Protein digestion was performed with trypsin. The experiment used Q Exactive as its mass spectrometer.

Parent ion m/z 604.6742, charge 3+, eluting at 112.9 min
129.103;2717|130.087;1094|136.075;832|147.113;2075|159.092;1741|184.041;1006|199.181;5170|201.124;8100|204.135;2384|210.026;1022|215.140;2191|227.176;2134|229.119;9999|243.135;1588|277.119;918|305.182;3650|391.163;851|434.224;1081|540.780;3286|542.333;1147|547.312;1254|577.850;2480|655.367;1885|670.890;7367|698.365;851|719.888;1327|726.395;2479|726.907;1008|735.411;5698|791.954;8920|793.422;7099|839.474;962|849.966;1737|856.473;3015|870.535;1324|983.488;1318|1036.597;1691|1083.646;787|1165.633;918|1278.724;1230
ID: LLFENLDKLSAAHAAAK
Certainty: almost certain, 99%
Not ruled out: -
PTMs: none; Formula: C82H134N22O24; Monoisotopic mass: 1810.9941 Da; Matched intensity: 35%
Ion assignments: {"129.10": "y1-H2O+", "130.09": "y1-NH3+", "147.11": "y1+", "199.18": "a2+", "201.12": "y2-NH3+", "227.18": "b2+", "391.16": "int FEN", "655.37": "y13++", "719.89": "y14++", "726.40": "y8+", "793.42": "y15++", "839.47": "y9+", "849.97": "y16++"}
Probable second peptide in the scan: VEIEWAGRPLILETGK (3+, m/z 604.34): y2+ 204.14, b2+ 229.12, y3+ 305.18, y4+ 434.22, y5+ 547.31, y8+ 870.54